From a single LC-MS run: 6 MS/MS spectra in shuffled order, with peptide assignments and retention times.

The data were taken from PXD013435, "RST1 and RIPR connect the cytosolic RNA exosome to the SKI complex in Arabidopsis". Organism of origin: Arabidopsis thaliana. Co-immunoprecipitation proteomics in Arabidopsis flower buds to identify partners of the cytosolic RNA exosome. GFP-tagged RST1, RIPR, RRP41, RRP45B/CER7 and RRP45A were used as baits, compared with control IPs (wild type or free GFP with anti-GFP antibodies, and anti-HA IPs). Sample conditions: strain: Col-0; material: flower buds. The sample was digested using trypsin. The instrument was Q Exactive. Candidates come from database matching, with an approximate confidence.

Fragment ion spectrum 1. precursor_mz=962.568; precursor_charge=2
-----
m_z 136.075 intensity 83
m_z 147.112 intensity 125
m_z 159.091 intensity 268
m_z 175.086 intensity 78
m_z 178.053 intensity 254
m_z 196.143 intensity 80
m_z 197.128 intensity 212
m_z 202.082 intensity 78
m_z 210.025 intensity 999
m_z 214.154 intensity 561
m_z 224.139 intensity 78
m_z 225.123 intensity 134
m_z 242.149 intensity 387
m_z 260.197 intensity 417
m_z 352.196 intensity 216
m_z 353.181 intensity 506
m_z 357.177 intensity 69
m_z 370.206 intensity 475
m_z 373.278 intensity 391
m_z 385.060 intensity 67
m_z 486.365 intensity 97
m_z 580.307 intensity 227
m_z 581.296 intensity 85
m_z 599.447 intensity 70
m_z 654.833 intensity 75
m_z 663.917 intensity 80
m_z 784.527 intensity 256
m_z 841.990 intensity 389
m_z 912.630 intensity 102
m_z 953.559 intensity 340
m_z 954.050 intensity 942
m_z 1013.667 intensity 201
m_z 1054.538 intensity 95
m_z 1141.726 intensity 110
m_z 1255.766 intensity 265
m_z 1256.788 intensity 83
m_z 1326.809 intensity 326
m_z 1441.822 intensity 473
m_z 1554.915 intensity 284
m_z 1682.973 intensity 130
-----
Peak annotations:
147.112  y1 +K
260.197  y2 +L
373.278  y3 +L
486.365  y4 +L
599.447  y5 +L
784.527  y7 +GQ
912.630  y8 +K
1013.667  y9 +T
1141.726  y10 +Q
1255.766  y11 +N
1326.809  y12 +A
1441.822  y13 +D
1554.915  y14 +L
1682.973  y15 +Q
841.990  y15^2+
242.149  b2 +QI
370.206  b3 +Q
224.139  b2-18
225.123  b2-17
352.196  b3-18
353.181  b3-17
580.307  b5-18
581.296  b5-17
654.833  b12-17^2+
214.154  a2
953.559  prec-18^2+
954.050  prec-17^2+
357.177  internal-QLD
Leading candidate: QIQLDANQTKGQLLLLK - almost certain
RT (min): 106.2

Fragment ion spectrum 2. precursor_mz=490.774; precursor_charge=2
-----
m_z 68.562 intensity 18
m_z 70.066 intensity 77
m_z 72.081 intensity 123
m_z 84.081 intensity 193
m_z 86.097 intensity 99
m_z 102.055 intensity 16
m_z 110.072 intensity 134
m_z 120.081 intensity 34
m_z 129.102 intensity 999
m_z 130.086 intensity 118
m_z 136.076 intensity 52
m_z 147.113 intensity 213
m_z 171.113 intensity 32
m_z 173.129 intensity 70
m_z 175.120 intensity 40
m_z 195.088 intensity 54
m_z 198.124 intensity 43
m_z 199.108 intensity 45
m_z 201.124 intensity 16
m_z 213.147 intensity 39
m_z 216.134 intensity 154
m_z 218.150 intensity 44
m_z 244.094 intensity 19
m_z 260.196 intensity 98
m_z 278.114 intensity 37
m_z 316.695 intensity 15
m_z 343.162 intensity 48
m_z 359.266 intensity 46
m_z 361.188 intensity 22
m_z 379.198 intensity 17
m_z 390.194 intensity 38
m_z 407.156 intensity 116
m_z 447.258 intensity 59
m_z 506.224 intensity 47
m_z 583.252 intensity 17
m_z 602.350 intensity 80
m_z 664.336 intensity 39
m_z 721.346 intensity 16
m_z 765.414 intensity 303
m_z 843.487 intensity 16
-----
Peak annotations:
147.113  y1 +K
260.196  y2 +L
359.266  y3 +V
602.350  y5 +NE
765.414  y6 +Y
447.258  y7^2+ +K
216.134  b2 +SK
379.198  b3 +Y
721.346  b6 +NEV
129.102  y1-18
130.086  y1-17
198.124  b2-18
199.108  b2-17
361.188  b3-18
244.094  internal-NE
278.114  internal-YN
343.162  internal-NEV
407.156  internal-YNE
506.224  internal-YNEV
72.081  immonium V
84.081  immonium K-17
86.097  immonium L/I
102.055  immonium E
136.076  immonium Y
Leading candidate: SKYNEVLK - almost certain
RT (min): 37.4

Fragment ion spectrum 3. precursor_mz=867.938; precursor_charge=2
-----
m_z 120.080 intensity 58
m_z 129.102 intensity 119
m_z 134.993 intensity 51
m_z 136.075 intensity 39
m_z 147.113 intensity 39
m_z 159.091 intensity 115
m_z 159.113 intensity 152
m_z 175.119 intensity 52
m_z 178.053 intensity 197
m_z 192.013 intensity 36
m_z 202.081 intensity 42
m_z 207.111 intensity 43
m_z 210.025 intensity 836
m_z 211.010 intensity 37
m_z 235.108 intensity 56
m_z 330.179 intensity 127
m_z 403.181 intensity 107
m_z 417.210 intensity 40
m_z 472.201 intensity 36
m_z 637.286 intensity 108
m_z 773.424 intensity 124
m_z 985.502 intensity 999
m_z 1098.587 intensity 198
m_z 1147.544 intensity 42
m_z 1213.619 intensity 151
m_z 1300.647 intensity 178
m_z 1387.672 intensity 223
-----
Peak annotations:
175.119  y1 +R
773.424  y6
985.502  y8 +PD
1098.587  y9 +L
1213.619  y10 +D
1300.647  y11 +S
1387.672  y12 +S
235.108  b2 +FS
637.286  b6
330.179  b3-18
417.210  b4-18
207.111  a2
403.181  internal-ISSD
120.080  immonium F
Leading candidate: FSISSDLPDLQQQTR - almost certain
RT (min): 117.2

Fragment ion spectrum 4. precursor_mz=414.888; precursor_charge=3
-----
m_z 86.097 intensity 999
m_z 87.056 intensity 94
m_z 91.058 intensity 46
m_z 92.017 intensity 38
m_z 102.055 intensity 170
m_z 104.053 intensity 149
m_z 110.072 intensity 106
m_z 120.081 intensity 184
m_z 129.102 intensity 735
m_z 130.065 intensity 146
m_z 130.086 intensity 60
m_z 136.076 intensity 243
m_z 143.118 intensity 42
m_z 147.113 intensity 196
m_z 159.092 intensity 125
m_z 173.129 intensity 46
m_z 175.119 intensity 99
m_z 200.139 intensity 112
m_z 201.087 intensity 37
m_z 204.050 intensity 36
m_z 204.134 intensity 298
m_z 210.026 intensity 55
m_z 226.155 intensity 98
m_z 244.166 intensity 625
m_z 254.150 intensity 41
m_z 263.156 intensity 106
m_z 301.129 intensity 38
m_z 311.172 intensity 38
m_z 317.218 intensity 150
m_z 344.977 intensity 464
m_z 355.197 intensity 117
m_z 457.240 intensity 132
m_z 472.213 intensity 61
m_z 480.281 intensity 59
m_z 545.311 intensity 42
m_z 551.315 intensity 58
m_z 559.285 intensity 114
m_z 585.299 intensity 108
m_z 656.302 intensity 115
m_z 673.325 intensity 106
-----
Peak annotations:
147.113  y1 +K
244.166  y2 +P
559.285  y4 +WE
673.325  y5 +N
200.139  b2 +AK
457.240  b4 +EQ
129.102  y1-18
130.086  y1-17
226.155  y2-18
355.197  y3-18
656.302  y5-17
311.172  b3-18
301.129  internal-NW
86.097  immonium L/I
87.056  immonium N
102.055  immonium E
159.092  immonium W
Leading candidate: AKEQLNWEPK - almost certain
RT (min): 58.1

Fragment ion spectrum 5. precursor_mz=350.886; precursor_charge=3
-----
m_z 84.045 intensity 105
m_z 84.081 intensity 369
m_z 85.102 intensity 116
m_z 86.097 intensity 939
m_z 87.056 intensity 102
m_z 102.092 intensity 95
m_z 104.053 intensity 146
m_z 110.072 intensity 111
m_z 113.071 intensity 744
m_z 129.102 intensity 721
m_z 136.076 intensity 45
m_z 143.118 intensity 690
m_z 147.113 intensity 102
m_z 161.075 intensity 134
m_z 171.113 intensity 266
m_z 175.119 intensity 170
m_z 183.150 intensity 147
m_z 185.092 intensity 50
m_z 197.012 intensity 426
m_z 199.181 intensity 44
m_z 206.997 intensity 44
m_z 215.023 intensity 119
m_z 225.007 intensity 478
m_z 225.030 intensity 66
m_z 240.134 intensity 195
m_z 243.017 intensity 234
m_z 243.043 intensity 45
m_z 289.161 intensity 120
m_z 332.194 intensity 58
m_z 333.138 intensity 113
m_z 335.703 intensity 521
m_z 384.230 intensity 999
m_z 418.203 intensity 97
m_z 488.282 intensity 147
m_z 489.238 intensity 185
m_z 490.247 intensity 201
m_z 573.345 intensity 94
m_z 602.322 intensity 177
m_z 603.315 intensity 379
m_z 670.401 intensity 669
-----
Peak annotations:
175.119  y1 +R
573.345  y5
670.401  y6 +P
335.703  y6^2+
384.230  y7^2+ +P
171.113  b2 +AV
143.118  a2
84.081  immonium K-17
86.097  immonium L/I
87.056  immonium N
Leading candidate: AVIPPGKNVR - almost certain
RT (min): 35.0

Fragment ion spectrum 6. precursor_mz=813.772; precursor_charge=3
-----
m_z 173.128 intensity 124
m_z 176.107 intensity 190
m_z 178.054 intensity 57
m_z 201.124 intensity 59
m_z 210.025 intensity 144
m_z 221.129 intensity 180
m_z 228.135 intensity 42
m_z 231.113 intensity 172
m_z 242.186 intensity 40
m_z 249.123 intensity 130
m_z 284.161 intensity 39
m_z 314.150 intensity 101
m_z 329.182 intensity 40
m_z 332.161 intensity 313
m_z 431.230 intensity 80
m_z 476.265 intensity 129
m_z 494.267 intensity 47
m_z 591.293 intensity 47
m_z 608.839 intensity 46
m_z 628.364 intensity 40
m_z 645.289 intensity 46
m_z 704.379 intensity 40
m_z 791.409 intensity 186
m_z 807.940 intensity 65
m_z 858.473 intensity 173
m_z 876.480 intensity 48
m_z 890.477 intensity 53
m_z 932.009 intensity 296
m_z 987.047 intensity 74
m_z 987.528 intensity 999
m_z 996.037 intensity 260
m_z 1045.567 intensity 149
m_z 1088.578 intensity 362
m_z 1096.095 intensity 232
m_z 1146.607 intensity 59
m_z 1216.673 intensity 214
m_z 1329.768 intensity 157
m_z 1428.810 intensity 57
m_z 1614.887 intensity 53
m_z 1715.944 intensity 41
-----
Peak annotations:
476.265  y4
591.293  y5 +D
704.379  y6 +L
791.409  y7 +S
890.477  y8 +V
987.528  y9 +P
494.267  y9^2+
1088.578  y10 +T
1216.673  y11 +K
608.839  y11^2+
1329.768  y12 +L
1428.810  y13 +V
1614.887  y15 +GE
807.940  y15^2+
1715.944  y16 +T
858.473  y16^2+
932.009  y17^2+ +F
996.037  y18^2+ +Q
1045.567  y19^2+ +V
1096.095  y20^2+ +T
1146.607  y21^2+ +T
249.123  b2 +FT
231.113  b2-18
332.161  b3-18
431.230  b4-18
221.129  a2
173.128  internal-TV-28
201.124  internal-TV
228.135  internal-VQ
242.186  internal-LK
284.161  internal-PVS
329.182  internal-TVQ
Leading candidate: FTTVQFTGEVLKTPVSLDMLGR - almost certain
RT (min): 134.9